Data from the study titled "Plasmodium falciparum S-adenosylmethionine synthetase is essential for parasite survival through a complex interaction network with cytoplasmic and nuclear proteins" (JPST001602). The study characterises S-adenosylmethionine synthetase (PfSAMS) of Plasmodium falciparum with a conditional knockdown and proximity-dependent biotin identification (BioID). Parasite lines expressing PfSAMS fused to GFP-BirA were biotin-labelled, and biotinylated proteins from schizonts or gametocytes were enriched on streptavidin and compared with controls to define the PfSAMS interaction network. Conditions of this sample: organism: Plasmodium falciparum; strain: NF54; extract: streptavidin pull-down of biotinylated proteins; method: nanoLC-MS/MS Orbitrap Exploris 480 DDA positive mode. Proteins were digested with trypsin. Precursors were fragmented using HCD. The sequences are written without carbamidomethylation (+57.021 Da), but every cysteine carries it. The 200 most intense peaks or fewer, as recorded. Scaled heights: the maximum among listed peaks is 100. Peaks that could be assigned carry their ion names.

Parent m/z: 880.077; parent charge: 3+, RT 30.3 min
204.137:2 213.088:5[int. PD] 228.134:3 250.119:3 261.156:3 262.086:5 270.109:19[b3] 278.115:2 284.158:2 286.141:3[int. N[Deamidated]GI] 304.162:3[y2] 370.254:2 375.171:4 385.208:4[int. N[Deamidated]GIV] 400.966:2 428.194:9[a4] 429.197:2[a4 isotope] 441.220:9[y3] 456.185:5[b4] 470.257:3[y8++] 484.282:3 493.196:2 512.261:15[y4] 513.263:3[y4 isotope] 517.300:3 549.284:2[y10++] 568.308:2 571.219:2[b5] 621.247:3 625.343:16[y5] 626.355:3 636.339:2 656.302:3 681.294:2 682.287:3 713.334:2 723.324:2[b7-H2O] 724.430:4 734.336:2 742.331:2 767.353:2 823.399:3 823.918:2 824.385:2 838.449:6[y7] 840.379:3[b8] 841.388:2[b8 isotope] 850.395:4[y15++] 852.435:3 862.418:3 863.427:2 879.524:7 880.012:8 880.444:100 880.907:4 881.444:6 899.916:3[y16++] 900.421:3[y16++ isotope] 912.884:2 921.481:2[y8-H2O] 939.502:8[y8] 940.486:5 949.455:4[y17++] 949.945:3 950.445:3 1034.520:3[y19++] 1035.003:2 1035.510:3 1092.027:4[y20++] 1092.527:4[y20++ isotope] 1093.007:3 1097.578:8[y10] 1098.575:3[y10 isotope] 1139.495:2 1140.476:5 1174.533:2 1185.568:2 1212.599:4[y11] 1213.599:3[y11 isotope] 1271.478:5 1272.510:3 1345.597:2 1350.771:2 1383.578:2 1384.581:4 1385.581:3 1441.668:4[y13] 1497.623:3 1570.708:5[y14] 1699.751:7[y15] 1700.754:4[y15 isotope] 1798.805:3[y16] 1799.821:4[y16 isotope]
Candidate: GPDWN[Deamidated]GIVVEENDDGTTNVLAHER [high, 95%]
Modifications: deamidation on N5 | Calculated monoisotopic mass: 2637.1943 Da | Backbone bonds with an ion: 16 of 23 | Observed mass: 2637.209 Da | Residues whose order the peaks leave open: G1-D3, G6-I7, N12-D13, G15-T16, N18-V19, E23-R24